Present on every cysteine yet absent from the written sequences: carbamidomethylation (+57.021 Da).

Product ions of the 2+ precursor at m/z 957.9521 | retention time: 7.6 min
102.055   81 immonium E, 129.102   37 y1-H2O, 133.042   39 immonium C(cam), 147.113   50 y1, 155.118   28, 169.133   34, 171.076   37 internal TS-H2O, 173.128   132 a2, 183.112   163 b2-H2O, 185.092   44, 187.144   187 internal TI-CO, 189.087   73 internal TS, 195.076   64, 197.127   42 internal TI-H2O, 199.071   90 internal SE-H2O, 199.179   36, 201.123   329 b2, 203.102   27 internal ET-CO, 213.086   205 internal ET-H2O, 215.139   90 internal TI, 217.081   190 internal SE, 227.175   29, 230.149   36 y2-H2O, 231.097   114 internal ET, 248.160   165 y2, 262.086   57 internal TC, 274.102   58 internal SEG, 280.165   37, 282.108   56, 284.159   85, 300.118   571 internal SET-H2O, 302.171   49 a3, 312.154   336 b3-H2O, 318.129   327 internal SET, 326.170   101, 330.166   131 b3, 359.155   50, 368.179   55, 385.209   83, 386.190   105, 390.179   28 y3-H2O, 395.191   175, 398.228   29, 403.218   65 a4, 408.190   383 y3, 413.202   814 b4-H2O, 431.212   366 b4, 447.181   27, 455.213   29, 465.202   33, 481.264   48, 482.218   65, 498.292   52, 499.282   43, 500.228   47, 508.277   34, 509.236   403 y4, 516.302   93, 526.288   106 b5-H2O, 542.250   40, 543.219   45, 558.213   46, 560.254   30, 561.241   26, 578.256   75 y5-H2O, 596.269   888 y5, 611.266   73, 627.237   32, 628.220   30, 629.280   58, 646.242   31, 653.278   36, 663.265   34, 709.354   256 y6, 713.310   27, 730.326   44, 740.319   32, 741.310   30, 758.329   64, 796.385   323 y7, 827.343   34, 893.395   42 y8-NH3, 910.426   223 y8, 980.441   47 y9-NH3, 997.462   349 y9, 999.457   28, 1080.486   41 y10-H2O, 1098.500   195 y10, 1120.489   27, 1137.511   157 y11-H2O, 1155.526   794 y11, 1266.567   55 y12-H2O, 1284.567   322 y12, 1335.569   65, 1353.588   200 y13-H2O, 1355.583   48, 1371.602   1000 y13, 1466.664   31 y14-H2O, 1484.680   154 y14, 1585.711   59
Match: LSETISEGTSNSLSTCTK
How sure: 99%
Precursor error: +0.4 ppm
Bond coverage: 16 of 17
Observed mass: 1913.890 Da
Order taken from the database: L1-S2

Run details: The digestion used trypsin. Instrument for these spectra: Orbitrap Fusion Lumos.